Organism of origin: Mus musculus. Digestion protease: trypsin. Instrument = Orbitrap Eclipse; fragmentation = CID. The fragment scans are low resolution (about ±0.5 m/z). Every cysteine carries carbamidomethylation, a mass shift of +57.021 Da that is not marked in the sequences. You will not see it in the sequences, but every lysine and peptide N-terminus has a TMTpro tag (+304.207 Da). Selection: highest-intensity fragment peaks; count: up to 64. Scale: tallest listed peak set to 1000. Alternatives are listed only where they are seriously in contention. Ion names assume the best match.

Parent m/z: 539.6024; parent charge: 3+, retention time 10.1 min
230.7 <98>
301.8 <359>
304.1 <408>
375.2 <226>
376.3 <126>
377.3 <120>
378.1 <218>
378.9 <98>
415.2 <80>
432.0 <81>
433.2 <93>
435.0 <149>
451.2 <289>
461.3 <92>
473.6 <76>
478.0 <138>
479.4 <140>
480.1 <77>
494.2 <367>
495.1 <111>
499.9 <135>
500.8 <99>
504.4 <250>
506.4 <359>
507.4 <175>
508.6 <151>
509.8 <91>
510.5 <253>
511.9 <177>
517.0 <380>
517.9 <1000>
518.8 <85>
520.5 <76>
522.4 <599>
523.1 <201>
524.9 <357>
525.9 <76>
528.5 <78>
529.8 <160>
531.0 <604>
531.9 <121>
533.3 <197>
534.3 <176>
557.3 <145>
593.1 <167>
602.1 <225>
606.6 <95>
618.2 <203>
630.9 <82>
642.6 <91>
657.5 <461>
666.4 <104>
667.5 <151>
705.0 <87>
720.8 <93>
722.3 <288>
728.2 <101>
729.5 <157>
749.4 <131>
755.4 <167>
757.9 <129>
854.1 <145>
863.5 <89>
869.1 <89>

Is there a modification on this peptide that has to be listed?
Nope.

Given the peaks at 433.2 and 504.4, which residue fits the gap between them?
Taking the difference yields 71.2, in agreement with alanine (A), residue mass 71.0.

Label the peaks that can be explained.
304.1 is y2 +ER, 433.2 is y3 +E, 504.4 is y4 +A, 618.2 is y5 +N, 755.4 is y6 +H, 378.1 is y6^2, 435.0 is y7^2 +I, 301.8 is b2^2 +CH, 749.4 is b3 +F, 375.2 is b3^2, 432.0 is b4^2 +I, 557.3 is b6^2 +HN, 657.5 is b8^2 +AE, 415.2 is y3-H2O

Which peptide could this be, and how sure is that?
CHFIHNAEER - 99%

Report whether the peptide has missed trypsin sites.
There are none.

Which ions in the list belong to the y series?
y2, y3, y4, y5, y6 and y7.

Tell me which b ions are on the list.
b2, b3, b4, b6 and b8.